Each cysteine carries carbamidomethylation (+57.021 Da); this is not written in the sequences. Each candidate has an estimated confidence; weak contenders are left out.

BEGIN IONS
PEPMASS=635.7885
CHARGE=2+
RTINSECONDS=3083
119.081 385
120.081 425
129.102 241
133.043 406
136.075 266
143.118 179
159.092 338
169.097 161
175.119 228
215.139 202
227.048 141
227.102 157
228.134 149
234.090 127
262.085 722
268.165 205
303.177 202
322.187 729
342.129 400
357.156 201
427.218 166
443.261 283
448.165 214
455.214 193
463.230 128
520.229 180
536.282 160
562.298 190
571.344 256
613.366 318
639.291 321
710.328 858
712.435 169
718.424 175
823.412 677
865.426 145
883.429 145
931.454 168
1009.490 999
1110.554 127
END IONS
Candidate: TCWLAMADFR
Confidence in the match: firm
Alternative assignments: nothing close
Mods: only the fixed ones | Formula: C56H83N15O15S2 | Precursor error: -0.8 ppm | Share of listed intensity explained: 52% | Protein: Protein Wnt-2 (WNT2, P09544) | Position in protein: 219-228 | Organism: Homo sapiens | Measured neutral mass: 1269.562 Da | Residues the ladder does not order: T1-C2, M6-D8
Labelled peaks:
1009.490: y8
710.328: y6
322.187: y2
262.085: b2
823.412: y7
120.081: F immonium
133.043: C(cam) immonium
159.092: W immonium
639.291: y5
175.119: y1
448.165: b3
234.090: a2

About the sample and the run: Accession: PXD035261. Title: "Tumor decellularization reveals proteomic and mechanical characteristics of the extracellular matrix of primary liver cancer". Sample species: Homo sapiens. The digesting enzyme was trypsin. MS/MS on Orbitrap Fusion Lumos, fragmentation by HCD.